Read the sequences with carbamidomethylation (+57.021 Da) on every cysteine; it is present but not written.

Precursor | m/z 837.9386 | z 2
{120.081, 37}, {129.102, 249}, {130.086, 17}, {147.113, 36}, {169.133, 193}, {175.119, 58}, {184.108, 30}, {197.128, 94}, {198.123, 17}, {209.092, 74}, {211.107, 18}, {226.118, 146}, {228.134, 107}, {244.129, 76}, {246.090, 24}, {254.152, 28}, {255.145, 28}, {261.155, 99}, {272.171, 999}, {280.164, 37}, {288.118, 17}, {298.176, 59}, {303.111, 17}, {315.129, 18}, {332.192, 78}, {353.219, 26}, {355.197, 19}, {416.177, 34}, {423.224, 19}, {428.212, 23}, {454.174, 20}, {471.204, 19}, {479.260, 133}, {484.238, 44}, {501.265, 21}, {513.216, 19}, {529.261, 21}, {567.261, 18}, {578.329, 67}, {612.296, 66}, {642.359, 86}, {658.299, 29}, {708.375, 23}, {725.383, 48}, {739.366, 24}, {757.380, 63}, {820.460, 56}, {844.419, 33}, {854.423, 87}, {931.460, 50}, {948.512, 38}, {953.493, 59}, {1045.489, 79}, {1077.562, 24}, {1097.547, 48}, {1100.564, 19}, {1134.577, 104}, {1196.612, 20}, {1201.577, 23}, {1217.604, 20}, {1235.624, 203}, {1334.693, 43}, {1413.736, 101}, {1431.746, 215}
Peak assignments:
120.081	imm F
129.102	y1-H2O+
130.086	y1-NH3+
147.113	y1+
226.118	b2-H2O+
244.129	b2+
261.155	y2+
280.164	int(PVT-H2O)
288.118	int(TGE)
298.176	int(PVT)
315.129	int(GEQ)
332.192	y3+
355.197	int(PVTG)
416.177	int(TGEQ)
423.224	b4-NH3+
428.212	b8++
479.260	y4+
484.238	int(PVTGE)
578.329	y5+
612.296	int(PVTGEQ)
820.460	y7+
948.512	y8+
1077.562	y9+
1097.547	b10+
1134.577	y10+
1196.612	b11+
1217.604	y11-H2O+
1235.624	y11+
1334.693	y12+
1413.736	y13-H2O+
1431.746	y13+
Peptide candidates:
1. DKPVTGEQIEVFANK (99%)
Formula: C74H119N19O25
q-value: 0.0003
Order not shown by the fragments: D1-K2, I9-E10

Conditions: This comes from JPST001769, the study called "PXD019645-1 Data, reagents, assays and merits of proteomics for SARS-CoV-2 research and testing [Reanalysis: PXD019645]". Peptides were generated by digestion with trypsin. These spectra were measured on Orbitrap Fusion Lumos.